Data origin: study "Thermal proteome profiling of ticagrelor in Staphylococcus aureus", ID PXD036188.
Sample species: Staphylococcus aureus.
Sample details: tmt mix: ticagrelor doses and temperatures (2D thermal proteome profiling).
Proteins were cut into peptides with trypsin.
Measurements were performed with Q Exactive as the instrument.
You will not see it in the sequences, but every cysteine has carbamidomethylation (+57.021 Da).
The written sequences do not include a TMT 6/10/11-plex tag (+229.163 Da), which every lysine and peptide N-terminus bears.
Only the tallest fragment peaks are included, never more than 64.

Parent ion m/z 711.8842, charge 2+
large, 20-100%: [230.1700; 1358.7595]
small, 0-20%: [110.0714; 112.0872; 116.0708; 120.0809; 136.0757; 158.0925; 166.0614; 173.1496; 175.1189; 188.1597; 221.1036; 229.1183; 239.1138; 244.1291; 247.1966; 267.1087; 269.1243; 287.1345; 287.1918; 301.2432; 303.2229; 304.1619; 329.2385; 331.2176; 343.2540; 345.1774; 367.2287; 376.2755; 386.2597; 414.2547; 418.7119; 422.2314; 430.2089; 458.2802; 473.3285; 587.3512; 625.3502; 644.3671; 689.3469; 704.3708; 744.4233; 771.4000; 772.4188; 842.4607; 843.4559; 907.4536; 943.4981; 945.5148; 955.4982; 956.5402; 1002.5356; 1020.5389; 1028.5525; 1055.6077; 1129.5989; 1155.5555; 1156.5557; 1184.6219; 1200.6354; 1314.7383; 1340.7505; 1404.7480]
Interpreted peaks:
112.09: Imm-R-NH3
120.08: Imm-F
158.09: y1-NH3
175.12: y1
230.17: cleaved tag
287.13: y2-NH3
303.22: a1
304.16: y2
331.22: b1
414.25: b2-CH4SO
430.21: int. PNFA
587.35: y5
625.35: b4-CH4SO
689.35: b4
772.42: b5-CH4SO
843.46: b6-CH4SO
907.45: b6
945.51: y8
956.54: b7-CH4SO
1002.54: b7-H2O
1020.54: b7
1028.55: y9-CH4SO
1055.61: b8-CH4SO
Top candidate: TM[+15.9949]PNFAIVER
Conf.: 99%
Formula: C60[13C]4H104N15[15N]O18S; Mass error: -0.1 ppm; Explained intensity: 41%; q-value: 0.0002; Neutral mass: 1421.754 Da; Order taken from the database: P3-N4